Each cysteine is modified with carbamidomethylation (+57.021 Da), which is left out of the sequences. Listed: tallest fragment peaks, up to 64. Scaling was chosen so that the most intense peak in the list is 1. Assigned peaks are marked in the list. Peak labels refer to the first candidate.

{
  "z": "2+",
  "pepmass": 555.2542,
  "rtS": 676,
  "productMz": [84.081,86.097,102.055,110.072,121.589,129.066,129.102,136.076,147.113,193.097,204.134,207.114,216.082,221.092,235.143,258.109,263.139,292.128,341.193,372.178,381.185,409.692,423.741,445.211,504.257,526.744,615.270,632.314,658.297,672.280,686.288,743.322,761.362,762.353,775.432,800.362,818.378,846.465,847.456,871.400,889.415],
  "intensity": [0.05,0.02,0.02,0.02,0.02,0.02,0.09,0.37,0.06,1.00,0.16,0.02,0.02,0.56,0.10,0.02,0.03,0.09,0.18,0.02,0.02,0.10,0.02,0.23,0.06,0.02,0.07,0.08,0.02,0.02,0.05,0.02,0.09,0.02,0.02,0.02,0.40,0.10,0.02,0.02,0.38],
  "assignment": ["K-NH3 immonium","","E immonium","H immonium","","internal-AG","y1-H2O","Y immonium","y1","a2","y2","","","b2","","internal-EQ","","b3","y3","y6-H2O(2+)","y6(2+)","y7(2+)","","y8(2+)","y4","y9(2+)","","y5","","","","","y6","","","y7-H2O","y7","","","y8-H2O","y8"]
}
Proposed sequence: GYAGEQYHGK (secure)
Precursor error: +0.1 ppm
Bond coverage: 9 of 9
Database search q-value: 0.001

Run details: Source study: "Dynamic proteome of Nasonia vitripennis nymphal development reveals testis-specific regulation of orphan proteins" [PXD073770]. Organism of origin: Nasonia vitripennis. The sample was digested using trypsin. Instrument | Q Exactive HF.